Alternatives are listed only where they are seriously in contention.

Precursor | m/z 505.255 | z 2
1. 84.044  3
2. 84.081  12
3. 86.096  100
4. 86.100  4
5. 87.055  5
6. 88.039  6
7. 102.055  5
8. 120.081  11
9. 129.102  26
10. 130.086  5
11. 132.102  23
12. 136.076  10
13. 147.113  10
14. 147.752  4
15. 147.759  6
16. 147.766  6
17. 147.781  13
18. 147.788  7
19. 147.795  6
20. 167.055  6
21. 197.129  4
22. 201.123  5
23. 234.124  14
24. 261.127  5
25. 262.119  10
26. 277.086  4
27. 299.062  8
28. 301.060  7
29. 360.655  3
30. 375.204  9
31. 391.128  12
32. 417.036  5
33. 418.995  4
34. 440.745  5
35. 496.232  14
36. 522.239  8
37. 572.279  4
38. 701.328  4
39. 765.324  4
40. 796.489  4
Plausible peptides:
#1 NFIM(+15.99)ENLI [99%]
Modifications: oxidation on M4; Chemical formula: C45H72N10O14S; Calculated monoisotopic mass: 1008.4950 Da; Stretches of unproven order: N1-F2, E5-N6
Fragment matches:
1. 84.044  3 Imm-E-H2O
2. 84.081  12 unassigned
3. 86.096  100 Imm-L/I
4. 86.100  4 unassigned
5. 87.055  5 a1
6. 88.039  6 unassigned
7. 102.055  5 Imm-E
8. 120.081  11 Imm-F
9. 129.102  26 unassigned
10. 130.086  5 unassigned
11. 132.102  23 y1
12. 136.076  10 unassigned
13. 147.113  10 unassigned
14. 147.752  4 unassigned
15. 147.759  6 unassigned
16. 147.766  6 unassigned
17. 147.781  13 unassigned
18. 147.788  7 unassigned
19. 147.795  6 unassigned
20. 167.055  6 unassigned
21. 197.129  4 unassigned
22. 201.123  5 unassigned
23. 234.124  14 a2
24. 261.127  5 internal-IM(+15.99)
25. 262.119  10 b2
26. 277.086  4 internal-M(+15.99)E
27. 299.062  8 unassigned
28. 301.060  7 unassigned
29. 360.655  3 unassigned
30. 375.204  9 b3
31. 391.128  12 internal-M(+15.99)EN
32. 417.036  5 unassigned
33. 418.995  4 unassigned
34. 440.745  5 unassigned
35. 496.232  14 unassigned
36. 522.239  8 b4
37. 572.279  4 unassigned
38. 701.328  4 b6-CH4SO
39. 765.324  4 b6
40. 796.489  4 unassigned

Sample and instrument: Species: Borreliella burgdorferi. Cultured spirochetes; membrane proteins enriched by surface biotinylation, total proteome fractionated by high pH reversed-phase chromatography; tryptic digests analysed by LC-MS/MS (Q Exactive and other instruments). Sample conditions: run type: fraction series; strain: B31-5A4; extract: total proteome, high pH reversed-phase fractionation; fraction: fraction 2.